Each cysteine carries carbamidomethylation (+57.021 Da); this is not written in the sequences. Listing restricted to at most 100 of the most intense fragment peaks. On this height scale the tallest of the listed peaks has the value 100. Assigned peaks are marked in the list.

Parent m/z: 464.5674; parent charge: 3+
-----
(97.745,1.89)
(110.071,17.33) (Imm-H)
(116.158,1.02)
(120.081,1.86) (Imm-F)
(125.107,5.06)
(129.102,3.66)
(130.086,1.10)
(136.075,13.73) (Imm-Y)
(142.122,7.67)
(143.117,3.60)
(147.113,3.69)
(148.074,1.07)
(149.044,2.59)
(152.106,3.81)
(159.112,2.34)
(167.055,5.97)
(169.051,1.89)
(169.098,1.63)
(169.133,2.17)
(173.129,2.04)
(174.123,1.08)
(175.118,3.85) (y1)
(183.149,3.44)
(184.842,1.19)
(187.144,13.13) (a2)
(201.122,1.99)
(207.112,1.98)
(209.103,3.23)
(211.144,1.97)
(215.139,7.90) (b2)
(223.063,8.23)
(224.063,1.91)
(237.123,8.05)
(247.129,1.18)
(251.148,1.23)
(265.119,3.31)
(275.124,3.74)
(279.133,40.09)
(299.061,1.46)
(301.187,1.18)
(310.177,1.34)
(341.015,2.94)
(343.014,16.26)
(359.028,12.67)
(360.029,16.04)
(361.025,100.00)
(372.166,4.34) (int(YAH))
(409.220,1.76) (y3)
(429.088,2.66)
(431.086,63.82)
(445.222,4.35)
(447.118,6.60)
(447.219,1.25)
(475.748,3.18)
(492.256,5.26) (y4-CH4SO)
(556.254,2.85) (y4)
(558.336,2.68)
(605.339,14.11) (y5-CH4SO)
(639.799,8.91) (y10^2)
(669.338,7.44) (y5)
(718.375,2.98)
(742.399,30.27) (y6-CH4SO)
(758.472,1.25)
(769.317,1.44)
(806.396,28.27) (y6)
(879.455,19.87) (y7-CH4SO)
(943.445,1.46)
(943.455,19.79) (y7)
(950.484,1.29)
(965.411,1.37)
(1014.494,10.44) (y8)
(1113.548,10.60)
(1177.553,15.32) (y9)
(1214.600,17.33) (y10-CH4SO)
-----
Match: LTYAHHIM(ox)FSR
Reliability: 99%
Runners-up: none close
Formula: C63H94N18O16S
Precursor mass error: -0.9 ppm
Intensity explained: 38%
Cleavages seen: 9 of 10
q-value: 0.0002

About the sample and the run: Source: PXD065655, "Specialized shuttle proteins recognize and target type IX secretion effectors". Taxonomy: Flavobacterium johnsoniae. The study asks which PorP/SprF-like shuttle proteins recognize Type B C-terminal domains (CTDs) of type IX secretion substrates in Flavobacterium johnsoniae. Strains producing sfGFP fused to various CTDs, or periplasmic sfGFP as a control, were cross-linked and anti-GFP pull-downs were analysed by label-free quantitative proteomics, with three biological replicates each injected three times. Sample details: strain: CJ1827 (streptomycin-resistant derivative of ATCC 17061); material: cell lysate; medium: Casitone Yeast Extract (CYE); extract: anti-GFP co-immunoprecipitation after DSSO cross-linking. The peptides result from digestion with trypsin. Tandem mass spectra were obtained on Q Exactive Plus. Fragments with a clear isotope pattern were recalculated as singly charged ions.